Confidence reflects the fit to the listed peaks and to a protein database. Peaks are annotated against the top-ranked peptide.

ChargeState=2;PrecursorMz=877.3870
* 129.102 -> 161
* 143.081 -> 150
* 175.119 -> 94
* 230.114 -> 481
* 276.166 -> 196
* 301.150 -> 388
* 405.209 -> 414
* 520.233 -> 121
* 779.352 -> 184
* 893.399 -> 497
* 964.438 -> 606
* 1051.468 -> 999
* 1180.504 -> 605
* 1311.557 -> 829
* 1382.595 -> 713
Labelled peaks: 1051.468 -> y10, 1311.557 -> y12, 1382.595 -> y13, 964.438 -> y9, 1180.504 -> y11, 893.399 -> y8, 230.114 -> TQ internal, 405.209 -> y3, 301.150 -> ATQ internal, 276.166 -> y2, 779.352 -> y7, 143.081 -> b2, 520.233 -> y4, 175.119 -> y1
Likeliest peptide: AATQAMESANSTADETR
Est. probability: 0.99
Competing matches: n/a
Calculated mass: 1752.7585 Da | Intensity explained: 98% | Bond coverage: 12 of 16 | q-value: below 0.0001 | From protein: Kinesin-like protein KIF6/9 C-terminal domain-containing protein (PANT1444_LOCUS15282, A0A7S0F3Q7) | Precursor neutral mass: 1752.759 Da | Order not fixed by the main ion series: T3-Q4, S11-A13

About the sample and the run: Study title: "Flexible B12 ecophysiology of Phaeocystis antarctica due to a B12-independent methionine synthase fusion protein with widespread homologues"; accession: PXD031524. Sample from Phaeocystis antarctica. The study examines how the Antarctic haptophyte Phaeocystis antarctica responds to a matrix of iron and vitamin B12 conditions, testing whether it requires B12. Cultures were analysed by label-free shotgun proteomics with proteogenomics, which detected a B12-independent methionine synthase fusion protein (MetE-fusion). Proteins were digested with trypsin. Analysis was carried out on Q Exactive.